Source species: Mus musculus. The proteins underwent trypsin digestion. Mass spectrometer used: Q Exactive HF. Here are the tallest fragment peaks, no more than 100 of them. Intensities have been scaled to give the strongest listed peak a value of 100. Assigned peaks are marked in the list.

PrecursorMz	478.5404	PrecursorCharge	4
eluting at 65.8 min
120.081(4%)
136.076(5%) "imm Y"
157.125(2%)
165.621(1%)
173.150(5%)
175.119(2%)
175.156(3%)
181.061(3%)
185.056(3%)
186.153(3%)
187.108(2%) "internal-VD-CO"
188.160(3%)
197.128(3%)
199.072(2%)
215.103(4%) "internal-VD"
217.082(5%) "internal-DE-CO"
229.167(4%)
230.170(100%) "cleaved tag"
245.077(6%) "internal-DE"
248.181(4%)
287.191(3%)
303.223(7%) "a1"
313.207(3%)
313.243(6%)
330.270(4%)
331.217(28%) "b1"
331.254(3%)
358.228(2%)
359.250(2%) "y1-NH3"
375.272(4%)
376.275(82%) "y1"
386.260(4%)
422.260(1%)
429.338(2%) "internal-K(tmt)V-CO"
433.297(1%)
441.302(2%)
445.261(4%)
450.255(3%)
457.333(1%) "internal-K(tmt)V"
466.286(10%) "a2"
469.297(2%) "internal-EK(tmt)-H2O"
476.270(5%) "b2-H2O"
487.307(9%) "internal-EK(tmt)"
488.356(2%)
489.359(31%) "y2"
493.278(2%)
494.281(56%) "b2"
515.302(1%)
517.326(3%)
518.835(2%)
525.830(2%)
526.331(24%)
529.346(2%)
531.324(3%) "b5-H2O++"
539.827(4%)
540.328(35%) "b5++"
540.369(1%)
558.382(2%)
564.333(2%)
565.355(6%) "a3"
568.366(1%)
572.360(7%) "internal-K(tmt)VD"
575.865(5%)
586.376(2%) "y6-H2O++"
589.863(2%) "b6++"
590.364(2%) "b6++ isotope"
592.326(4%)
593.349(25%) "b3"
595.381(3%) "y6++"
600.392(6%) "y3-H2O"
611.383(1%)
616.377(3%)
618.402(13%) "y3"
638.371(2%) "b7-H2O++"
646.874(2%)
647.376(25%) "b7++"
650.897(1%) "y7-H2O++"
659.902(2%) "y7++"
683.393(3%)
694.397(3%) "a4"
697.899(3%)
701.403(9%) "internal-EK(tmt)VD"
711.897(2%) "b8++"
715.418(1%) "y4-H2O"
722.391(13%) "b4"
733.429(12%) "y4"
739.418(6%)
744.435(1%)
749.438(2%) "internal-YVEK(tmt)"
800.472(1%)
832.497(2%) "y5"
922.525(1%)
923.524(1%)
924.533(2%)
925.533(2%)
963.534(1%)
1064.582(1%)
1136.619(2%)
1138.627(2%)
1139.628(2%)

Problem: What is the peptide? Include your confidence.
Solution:
* (tmt)-TYVEK(tmt)VDELK(tmt) | 0.99

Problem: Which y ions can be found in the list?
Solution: y1, y2, y3, y4, y5, y6 and y7.